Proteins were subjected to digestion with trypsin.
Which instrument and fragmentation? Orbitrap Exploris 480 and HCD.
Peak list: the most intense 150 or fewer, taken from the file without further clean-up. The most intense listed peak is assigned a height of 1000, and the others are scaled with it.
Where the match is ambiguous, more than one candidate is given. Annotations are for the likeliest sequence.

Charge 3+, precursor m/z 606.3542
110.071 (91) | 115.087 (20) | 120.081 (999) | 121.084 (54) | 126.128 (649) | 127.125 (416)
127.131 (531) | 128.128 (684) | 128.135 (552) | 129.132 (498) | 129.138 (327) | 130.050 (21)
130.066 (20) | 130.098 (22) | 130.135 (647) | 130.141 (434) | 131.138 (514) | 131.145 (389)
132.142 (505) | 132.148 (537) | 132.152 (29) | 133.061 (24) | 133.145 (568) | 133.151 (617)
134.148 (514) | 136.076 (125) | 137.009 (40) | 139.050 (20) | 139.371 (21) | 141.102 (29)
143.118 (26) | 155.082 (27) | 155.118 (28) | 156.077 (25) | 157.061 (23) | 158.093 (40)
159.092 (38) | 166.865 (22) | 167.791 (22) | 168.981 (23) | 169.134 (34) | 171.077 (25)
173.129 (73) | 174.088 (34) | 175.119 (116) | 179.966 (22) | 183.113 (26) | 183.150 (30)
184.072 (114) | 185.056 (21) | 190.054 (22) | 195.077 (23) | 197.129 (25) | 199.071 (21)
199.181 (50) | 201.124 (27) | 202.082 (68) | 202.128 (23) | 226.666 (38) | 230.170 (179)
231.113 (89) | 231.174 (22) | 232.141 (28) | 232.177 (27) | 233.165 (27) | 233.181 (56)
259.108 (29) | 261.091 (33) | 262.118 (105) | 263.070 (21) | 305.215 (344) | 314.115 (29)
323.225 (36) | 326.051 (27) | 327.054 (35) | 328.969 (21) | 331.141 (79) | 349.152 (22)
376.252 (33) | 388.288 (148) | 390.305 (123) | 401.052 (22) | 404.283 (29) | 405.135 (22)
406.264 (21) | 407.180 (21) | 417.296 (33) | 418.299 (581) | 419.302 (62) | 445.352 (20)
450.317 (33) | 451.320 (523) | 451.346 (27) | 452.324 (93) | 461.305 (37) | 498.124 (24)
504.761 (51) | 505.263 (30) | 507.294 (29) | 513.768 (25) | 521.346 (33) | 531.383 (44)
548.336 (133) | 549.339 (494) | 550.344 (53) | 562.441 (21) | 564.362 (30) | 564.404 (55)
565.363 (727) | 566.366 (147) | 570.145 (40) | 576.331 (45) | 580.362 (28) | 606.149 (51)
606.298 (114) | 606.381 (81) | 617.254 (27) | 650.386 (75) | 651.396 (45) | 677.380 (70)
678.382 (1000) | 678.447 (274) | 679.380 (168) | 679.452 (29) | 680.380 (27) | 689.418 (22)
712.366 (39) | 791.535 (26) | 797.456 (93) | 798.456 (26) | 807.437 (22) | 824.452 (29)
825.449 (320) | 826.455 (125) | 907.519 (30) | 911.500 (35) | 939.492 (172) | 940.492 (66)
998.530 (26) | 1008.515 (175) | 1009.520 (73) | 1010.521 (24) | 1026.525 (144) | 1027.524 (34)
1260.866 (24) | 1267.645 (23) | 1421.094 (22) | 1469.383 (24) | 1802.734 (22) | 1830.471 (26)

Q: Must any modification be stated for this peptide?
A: Yes, the following: a TMTpro tag on the N-terminus and a TMTpro tag on K10.

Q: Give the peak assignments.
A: 451.320: y1; 565.363: y2; 678.447: y3; 791.535: y4; 418.299: b1; 549.339: b2; 678.382: b3; 825.449: b4; 939.492: b5; 1026.525: b6; 548.336: y2-NH3; 807.437: b4-H2O; 1008.515: b6-H2O; 390.305: a1; 521.346: a2; 650.386: a3; 797.456: a4; 911.500: a5; 998.530: a6; 173.129: int. SL-CO; 174.088: int. NS-CO; 183.113: int. SL-H2O; 184.072: int. NS-H2O; 201.124: int. SL; 202.082: int. NS; 261.091: int. ME; 262.118: int. FN; 331.141: int. FNS-H2O; 349.152: int. FNS; 120.081: imm(F); 305.215: whole tag; 126.128: tag reporter; 127.125: tag reporter; 127.131: tag reporter; 128.128: tag reporter; 128.135: tag reporter; 129.132: tag reporter; 129.138: tag reporter; 130.135: tag reporter; 130.141: tag reporter; 131.138: tag reporter; 131.145: tag reporter; 132.142: tag reporter; 132.148: tag reporter; 132.152: tag reporter; 133.145: tag reporter; 133.151: tag reporter; 134.148: tag reporter; 121.084: imm(F) iso1; 419.302: b1 iso1; 452.324: y1 iso1; 550.344: b2 iso1; 566.366: y2 iso1; 651.396: a3 iso1; 679.380: b3 iso1; 679.452: y3 iso1; 680.380: b3 iso2; 798.456: a4 iso1; 826.455: b4 iso1; 940.492: b5 iso1; 1009.520: b6-H2O iso1; 1010.521: b6-H2O iso2; 1027.524: b6 iso1

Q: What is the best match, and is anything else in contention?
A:
* [TMTpro]-LMEFNSLINK[TMTpro] 0.99

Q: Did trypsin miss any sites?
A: There are none.

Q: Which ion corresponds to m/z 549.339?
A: The peak at m/z 549.339 is b2: the first 2 residues (LM), charge 1+.